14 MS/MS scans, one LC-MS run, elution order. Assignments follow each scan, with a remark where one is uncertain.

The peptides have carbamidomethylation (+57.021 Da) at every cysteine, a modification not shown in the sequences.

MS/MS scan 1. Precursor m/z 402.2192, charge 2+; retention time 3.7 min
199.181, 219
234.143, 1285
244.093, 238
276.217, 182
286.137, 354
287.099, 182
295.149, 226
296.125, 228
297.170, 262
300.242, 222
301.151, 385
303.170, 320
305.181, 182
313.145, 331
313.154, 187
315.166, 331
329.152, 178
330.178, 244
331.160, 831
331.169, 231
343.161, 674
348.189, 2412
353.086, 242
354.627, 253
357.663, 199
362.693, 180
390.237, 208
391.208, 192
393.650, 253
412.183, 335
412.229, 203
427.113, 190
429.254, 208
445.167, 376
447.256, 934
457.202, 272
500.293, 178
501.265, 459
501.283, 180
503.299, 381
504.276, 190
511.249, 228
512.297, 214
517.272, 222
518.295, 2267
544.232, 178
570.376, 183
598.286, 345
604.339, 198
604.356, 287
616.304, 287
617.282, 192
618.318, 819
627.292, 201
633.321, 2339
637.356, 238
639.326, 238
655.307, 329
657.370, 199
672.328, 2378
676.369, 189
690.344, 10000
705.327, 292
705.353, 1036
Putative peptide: LGDAVNSK
Match confidence: secure
Backbone bonds with an ion: 6 of 7
Labelled peaks: 234.14 y_2 | 244.09 internal-GDA | 286.14 b_3 | 301.15 internal-VNS | 330.18 y_3-18 | 331.16 y_3-17 | 343.16 internal-GDAV | 348.19 y_3 | 429.25 y_4-18 | 447.26 y_4 | 501.27 y_5-17 | 518.30 y_5 | 616.30 y_6-17 | 633.32 y_6 | 672.33 y_7-18 | 690.34 y_7

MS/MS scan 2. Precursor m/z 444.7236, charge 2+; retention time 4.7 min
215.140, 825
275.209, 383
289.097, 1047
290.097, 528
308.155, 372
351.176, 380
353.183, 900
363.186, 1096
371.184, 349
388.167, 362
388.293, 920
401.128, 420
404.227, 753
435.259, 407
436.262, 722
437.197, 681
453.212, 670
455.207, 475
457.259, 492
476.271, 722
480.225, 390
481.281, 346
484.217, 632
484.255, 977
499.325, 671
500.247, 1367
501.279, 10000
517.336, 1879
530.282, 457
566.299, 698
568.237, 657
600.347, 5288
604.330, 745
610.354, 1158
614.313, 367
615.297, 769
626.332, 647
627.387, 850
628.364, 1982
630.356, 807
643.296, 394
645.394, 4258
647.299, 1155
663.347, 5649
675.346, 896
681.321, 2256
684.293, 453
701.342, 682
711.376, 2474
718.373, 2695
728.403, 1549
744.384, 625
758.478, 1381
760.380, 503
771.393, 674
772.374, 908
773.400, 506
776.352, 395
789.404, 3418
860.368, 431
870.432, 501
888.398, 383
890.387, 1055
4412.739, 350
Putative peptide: CQVPTQR
Match confidence: favoured
Labelled peaks: 289.10 b_2 | 388.17 b_3 | 404.23 y_3 | 484.26 y_4-17 | 501.28 y_4 | 600.35 y_5 | 711.38 y_6-17 | 728.40 y_6

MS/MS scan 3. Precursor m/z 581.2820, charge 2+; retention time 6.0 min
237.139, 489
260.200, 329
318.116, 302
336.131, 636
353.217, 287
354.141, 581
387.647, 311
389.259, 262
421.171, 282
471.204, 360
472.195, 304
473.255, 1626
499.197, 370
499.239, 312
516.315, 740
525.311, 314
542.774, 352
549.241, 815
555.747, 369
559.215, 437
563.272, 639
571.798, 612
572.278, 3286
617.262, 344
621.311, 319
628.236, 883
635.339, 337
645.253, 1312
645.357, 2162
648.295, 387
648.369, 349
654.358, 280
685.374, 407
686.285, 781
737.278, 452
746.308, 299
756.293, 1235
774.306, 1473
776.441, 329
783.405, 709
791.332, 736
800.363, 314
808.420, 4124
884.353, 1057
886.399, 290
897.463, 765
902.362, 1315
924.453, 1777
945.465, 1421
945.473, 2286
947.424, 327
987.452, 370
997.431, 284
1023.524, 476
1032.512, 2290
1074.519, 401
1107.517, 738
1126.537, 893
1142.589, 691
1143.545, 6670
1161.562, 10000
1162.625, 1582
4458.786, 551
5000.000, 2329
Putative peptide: ESHYEQQIK
Match confidence: secure
Backbone bonds with an ion: 7 of 8
Labelled peaks: 260.20 y_2 | 336.13 b_3-18 | 354.14 b_3 | 421.17 internal-YEQ | 499.20 b_4-18 | 516.32 y_4 | 572.28 prec-18^2 | 628.24 b_5-18 | 645.36 y_5 | 746.31 a_6 | 756.29 b_6-18 | 774.31 b_6 | 808.42 y_6 | 884.35 b_7-18 | 902.36 b_7 | 945.47 y_7 | 997.43 b_8-18 | 1032.51 y_8 | 1161.56 prec

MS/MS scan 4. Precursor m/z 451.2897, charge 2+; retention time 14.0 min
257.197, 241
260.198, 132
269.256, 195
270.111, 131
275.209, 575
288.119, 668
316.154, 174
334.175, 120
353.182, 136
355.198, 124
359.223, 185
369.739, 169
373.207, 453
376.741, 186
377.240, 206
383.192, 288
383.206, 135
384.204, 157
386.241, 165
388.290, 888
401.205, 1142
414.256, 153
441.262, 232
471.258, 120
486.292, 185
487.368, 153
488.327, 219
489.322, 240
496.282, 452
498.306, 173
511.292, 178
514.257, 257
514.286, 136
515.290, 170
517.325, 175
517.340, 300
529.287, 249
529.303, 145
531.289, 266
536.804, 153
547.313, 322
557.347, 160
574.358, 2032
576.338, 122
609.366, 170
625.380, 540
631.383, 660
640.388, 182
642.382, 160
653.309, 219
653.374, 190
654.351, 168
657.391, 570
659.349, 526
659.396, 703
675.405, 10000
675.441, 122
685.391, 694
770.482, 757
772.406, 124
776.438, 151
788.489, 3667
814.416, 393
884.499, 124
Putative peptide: LLTGELKK
Match confidence: probable
Backbone bonds with an ion: 6 of 7
Labelled peaks: 257.20 y_2-18 | 270.11 internal-TGE-18 | 275.21 y_2 | 288.12 internal-TGE | 386.24 y_7-17^2 | 388.29 y_3 | 401.21 internal-LTGE | 486.29 a_5 | 496.28 b_5-18 | 514.29 b_5 | 517.34 y_4 | 574.36 y_5 | 609.37 b_6-18 | 657.39 y_6-18 | 675.41 y_6 | 770.48 y_7-18 | 788.49 y_7

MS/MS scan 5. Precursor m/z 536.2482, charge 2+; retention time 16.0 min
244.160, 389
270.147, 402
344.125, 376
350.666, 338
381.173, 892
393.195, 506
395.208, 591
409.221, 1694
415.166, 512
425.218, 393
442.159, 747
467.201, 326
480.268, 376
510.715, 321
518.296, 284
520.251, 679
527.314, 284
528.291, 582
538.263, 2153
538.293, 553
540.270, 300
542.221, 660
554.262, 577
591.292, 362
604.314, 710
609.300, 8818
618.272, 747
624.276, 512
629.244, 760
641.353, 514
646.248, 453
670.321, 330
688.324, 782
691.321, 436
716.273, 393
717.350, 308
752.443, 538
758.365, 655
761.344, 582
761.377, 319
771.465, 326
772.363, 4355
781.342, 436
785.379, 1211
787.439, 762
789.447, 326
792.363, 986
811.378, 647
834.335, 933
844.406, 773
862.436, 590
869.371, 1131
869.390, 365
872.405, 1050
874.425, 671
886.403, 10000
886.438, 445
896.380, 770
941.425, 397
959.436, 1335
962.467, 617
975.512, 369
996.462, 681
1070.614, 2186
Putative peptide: GQNYAEYAR
Match confidence: probable
Backbone bonds with an ion: 5 of 8
Labelled peaks: 409.22 y_3 | 520.25 y_4-18 | 538.26 y_4 | 591.29 y_5-18 | 609.30 y_5 | 646.25 b_6-17 | 772.36 y_6 | 886.40 y_7 | 996.46 y_8-18

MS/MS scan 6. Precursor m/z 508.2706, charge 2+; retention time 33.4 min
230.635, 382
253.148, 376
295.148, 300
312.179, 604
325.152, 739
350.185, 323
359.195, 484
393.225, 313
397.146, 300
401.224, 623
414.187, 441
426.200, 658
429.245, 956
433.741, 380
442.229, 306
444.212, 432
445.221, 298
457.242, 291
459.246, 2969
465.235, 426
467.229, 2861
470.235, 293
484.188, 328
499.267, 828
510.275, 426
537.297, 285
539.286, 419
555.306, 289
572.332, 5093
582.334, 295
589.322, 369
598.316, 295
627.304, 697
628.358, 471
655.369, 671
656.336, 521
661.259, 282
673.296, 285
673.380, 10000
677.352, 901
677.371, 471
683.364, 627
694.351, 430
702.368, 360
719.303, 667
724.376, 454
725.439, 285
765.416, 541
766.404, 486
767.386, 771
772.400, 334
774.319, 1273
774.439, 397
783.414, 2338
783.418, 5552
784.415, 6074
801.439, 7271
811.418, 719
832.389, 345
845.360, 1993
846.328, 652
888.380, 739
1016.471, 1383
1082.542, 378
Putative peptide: DVQTLFHR
Match confidence: probable
Backbone bonds with an ion: 5 of 7
Labelled peaks: 312.18 y_2 | 325.15 b_3-18 | 401.22 y_6^2 | 426.20 b_4-18 | 444.21 b_4 | 459.25 y_3 | 499.27 prec-18^2 | 539.29 b_5-18 | 555.31 y_4-17 | 572.33 y_4 | 655.37 y_5-18 | 673.38 y_5 | 784.42 y_6-17 | 801.44 y_6

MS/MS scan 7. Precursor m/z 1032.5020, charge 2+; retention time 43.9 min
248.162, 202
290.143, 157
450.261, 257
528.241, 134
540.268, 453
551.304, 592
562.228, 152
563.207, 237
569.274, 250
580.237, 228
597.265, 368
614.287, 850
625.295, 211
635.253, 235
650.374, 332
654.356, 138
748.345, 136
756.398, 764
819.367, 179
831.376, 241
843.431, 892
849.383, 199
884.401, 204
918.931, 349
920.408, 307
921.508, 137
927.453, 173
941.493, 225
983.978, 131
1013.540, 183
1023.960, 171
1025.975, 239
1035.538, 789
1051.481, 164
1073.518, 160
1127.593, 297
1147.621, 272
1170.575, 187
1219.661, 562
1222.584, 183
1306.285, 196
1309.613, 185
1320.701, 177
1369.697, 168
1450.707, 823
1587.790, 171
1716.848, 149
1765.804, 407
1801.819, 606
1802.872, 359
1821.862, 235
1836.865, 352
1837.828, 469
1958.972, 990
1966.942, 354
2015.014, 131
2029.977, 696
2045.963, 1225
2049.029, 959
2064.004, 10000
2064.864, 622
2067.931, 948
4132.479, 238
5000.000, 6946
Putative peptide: NLANNSPPSSNDSILYETK
Match confidence: favoured
Labelled peaks: 248.16 y_2 | 540.27 y_4 | 597.27 b_6-17 | 614.29 b_6 | 918.93 y_17^2 | 1450.71 y_13 | 1765.80 y_16 | 1836.87 y_17

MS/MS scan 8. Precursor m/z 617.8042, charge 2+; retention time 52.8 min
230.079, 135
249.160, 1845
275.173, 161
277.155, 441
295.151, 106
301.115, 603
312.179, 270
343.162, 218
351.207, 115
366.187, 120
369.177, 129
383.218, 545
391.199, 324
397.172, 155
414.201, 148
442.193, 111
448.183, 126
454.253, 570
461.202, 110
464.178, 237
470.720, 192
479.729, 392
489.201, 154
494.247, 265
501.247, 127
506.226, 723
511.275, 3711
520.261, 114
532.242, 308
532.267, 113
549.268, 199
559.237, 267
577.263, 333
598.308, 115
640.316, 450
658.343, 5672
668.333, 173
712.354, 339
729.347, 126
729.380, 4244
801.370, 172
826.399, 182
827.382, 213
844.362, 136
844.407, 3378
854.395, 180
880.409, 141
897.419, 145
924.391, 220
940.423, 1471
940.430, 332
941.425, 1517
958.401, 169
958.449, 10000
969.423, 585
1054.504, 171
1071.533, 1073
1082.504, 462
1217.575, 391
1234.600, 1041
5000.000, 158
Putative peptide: YINDKQYYK
Match confidence: favoured
Labelled peaks: 249.16 a_2 | 277.16 b_2 | 391.20 b_3 | 414.20 y_6-17^2 | 470.72 y_7-18^2 | 479.73 y_7^2 | 489.20 b_4-17 | 506.23 b_4 | 712.35 y_5-17 | 729.38 y_5 | 826.40 y_6-18 | 827.38 y_6-17 | 844.41 y_6 | 940.43 y_7-18 | 941.43 y_7-17 | 958.45 y_7 | 1054.50 y_8-17 | 1071.53 y_8 | 1234.60 prec

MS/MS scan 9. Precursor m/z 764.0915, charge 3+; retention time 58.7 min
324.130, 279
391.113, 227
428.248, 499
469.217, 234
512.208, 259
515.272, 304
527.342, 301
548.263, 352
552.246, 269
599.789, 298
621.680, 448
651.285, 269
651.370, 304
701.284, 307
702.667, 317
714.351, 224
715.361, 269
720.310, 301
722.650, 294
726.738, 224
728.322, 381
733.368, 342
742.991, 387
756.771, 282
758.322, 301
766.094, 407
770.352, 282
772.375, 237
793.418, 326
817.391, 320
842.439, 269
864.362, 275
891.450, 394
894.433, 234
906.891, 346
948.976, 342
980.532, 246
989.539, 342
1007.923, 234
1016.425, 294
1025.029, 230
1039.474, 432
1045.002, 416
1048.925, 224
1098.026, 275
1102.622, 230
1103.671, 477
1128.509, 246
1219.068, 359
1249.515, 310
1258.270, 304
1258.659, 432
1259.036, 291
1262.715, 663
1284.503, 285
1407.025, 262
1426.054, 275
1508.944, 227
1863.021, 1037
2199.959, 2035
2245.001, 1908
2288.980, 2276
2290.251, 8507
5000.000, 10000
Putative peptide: IKLDGHELPNALPDHLVPPSK
Match confidence: probable
Backbone bonds with an ion: 6 of 20
Labelled peaks: 428.25 y_4 | 793.42 b_7 | 980.53 b_18^2 | 989.54 y_9 | 1025.03 y_19^2 | 1102.62 y_10 | 1863.02 b_17 | 2290.25 prec

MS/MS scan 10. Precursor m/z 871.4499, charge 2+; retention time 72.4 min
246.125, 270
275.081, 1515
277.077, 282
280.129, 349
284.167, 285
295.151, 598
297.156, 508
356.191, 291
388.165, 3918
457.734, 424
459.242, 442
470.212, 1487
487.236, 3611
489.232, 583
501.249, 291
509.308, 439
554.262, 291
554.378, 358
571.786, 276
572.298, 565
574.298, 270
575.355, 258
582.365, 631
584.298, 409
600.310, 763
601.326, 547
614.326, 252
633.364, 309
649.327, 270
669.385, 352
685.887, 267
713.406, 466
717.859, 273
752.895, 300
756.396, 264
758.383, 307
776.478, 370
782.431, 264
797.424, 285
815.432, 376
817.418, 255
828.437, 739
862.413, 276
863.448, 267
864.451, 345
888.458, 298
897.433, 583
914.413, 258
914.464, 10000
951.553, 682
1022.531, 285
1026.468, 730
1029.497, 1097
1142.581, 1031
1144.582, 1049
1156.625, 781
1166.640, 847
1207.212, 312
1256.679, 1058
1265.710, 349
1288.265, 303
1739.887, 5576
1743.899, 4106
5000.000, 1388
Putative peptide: NCLVIIDPPFGGFHR
Match confidence: probable
Competing matches: NCLIVIDPPFGGFHR [outside chance]
The fragments do not clearly separate these candidates.
Backbone bonds with an ion: 9 of 14
Labelled peaks, taking the likeliest candidate: 275.08 b_2 | 295.15 y_2-17 | 388.17 b_3 | 457.73 y_8^2 | 459.24 y_3 | 470.21 b_4-17 | 487.24 b_4 | 571.79 y_10^2 | 600.31 b_5 | 713.41 b_6 | 817.42 y_7 | 828.44 b_7 | 897.43 y_8-17 | 914.46 y_8 | 1022.53 b_9 | 1029.50 y_9 | 1142.58 y_10

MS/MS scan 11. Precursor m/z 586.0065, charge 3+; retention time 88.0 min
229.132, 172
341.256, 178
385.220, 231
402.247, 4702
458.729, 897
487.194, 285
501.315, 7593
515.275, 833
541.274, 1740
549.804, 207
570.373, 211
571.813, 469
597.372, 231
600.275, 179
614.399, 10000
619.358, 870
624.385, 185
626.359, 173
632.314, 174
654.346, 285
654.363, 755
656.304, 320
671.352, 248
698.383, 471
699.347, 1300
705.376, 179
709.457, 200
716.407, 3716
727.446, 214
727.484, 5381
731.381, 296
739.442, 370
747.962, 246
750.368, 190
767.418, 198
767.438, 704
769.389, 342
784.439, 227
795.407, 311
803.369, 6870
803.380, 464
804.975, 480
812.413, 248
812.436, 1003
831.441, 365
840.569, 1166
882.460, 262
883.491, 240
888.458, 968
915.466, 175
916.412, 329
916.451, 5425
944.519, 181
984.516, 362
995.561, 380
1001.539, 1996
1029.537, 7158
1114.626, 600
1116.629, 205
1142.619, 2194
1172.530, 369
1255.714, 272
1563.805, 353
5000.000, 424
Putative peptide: SPSRAAKPTTRSIAVGR picked at isotope +1
Match confidence: outside chance
Labelled peaks: 385.22 y_4-17 | 402.25 y_4 | 698.38 b_7
Probably mixed in: HSFDVLIIDPPFLSR, 3+, precursor 585.98. Ions: 487.19 b_4 | 619.36 y_5 | 699.35 b_6 | 716.41 y_6 | 812.44 b_7 | 831.44 y_7 | 944.52 y_8

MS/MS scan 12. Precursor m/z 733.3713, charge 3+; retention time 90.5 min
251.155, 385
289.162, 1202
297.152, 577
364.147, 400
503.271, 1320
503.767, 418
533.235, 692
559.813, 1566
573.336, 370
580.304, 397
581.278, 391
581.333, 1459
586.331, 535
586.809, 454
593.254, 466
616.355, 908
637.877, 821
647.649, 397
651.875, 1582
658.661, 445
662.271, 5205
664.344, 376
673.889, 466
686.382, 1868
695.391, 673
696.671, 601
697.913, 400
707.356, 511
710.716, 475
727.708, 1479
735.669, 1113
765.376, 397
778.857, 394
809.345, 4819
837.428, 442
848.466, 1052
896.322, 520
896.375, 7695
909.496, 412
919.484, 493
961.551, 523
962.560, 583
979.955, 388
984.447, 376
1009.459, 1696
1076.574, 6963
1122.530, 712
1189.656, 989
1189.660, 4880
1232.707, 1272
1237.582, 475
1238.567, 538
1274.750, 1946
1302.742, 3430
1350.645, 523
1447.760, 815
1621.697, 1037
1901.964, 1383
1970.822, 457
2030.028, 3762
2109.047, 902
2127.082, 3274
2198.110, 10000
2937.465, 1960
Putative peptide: FLMECQSLLDETTSVRIR
Match confidence: favoured
Labelled peaks: 586.33 y_10-18^2 | 586.81 y_10-17^2 | 651.88 y_11^2 | 686.38 y_12-18^2 | 695.39 y_12^2 | 727.71 prec-17^3 | 809.35 b_6 | 896.38 b_7 | 961.55 y_8 | 962.56 y_8 iso1 | 1009.46 b_8 | 1076.57 y_9 | 1122.53 b_9 | 1189.66 y_10 | 1237.58 b_10 | 1302.74 y_11 | 2198.11 prec

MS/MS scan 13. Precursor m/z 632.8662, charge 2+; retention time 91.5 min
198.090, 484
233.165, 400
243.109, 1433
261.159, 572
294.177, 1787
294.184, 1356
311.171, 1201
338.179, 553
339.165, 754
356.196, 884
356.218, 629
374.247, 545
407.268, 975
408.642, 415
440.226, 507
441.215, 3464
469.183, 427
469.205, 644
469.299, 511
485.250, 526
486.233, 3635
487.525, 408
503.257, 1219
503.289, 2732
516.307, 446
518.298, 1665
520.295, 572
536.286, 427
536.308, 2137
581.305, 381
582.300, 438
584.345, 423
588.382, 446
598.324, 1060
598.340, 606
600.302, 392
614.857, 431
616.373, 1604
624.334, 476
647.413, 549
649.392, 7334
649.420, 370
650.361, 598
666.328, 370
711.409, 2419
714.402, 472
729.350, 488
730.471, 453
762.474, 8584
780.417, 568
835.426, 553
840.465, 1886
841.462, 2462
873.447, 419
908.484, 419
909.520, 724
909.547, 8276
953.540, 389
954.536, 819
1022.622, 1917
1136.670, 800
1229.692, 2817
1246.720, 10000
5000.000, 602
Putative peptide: QNLFLLEIFK
Match confidence: secure
Backbone bonds with an ion: 8 of 9
Labelled peaks: 233.17 internal-LF-28 | 243.11 b_2 | 261.16 internal-LF | 294.18 y_2 | 338.18 b_3-18 | 339.17 b_3-17 | 356.20 b_3 | 356.22 internal-LLE | 407.27 y_3 | 469.30 internal-LLEI | 485.25 b_4-18 | 486.23 b_4-17 | 503.26 b_4 | 503.29 internal-FLLE | 518.30 y_4-18 | 536.31 y_4 | 598.34 b_5-18 | 649.39 y_5 | 711.41 b_6-18 | 762.47 y_6 | 840.47 b_7-18 | 909.55 y_7 | 953.54 b_8-18 | 954.54 b_8-17 | 1022.62 y_8 | 1136.67 y_9

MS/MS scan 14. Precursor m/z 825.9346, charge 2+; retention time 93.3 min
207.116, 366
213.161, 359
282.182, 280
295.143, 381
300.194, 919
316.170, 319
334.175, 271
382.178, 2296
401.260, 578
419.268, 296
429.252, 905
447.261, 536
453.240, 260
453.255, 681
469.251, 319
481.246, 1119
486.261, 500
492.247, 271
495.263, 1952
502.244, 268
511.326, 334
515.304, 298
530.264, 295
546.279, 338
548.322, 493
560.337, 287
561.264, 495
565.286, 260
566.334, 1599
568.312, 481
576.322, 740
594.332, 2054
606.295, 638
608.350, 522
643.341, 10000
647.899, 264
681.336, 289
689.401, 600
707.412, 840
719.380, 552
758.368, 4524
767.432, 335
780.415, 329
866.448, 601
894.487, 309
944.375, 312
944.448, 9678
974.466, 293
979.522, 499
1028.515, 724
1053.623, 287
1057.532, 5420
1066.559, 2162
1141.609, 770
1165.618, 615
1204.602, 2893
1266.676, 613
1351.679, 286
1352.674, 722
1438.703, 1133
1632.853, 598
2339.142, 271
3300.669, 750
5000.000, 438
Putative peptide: IVSFFIWDPELER
Match confidence: uncertain
Competing matches: VISFFIWDPELER [uncertain]
The fragments do not clearly separate these candidates.
Labelled peaks, taking the likeliest candidate: 213.16 b_2 | 282.18 b_3-18 | 295.14 internal-FF | 300.19 b_3 | 334.18 internal-VSF | 382.18 internal-SFF | 419.27 a_4 | 429.25 b_4-18 | 447.26 b_4 | 481.25 internal-VSFF | 495.26 internal-SFFI | 566.33 a_5 | 576.32 b_5-18 | 594.33 b_5 | 643.34 y_5 | 689.40 b_6-18 | 707.41 b_6 | 758.37 y_6 | 944.45 y_7 | 1057.53 y_8 | 1204.60 y_9 | 1351.68 y_10 | 1438.70 y_11

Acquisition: The biological source of the sample is Adineta vaga. The sample: material: whole animal soluble protein extract. Proteolysis: trypsin. Source instrument: timsTOF Pro.